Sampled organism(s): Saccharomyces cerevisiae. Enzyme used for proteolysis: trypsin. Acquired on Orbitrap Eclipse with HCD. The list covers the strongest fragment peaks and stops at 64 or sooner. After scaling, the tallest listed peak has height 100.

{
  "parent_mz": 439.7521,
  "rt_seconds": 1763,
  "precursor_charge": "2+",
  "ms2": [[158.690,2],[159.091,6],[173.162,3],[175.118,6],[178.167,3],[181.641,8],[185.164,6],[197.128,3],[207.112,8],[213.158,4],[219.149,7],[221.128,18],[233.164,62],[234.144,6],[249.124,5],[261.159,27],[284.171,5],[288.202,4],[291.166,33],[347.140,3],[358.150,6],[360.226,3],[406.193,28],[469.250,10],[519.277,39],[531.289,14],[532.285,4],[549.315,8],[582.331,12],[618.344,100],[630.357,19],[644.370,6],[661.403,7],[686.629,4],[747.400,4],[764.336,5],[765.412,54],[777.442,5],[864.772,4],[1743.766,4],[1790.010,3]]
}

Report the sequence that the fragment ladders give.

The precursor at m/z 439.7521 with charge 2+ has a neutral mass of 877.490 Da.

Stepping through the y ions from the C-terminus, beginning from water plus a proton (19.018):
y2 234.144: +215.126 = possibly K + S
y3 291.166: +57.022 = G
y4 406.193: +115.027 = D
y5 519.277: +113.084 = L/I
y6 618.344: +99.067 = V
y7 765.412: +147.068 = F
Difference between MH+ and the last y ion: 113.08 = L/I

We read the b series from the N-terminus, starting from a proton (1.007):
b2 261.159: +260.152 = possibly F + L/I
b3 360.226: +99.067 = V

Partial sequence: LFVLDG<gap 215.126>. L is written for L/I.

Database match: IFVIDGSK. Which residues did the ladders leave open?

215.126 = SK (calculated 215.127)
Total: 877.491 Da calculated, 877.490 Da from the precursor.

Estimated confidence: 0.99
Annotated peaks:
185.164,int. VI-CO
213.158,int. VI
233.164,a(2)
234.144,y(2)
261.159,b(2)
291.166,y(3)
360.226,b(3)
406.193,y(4)
519.277,y(5)
618.344,y(6)
747.400,y(7)-H2O
765.412,y(7)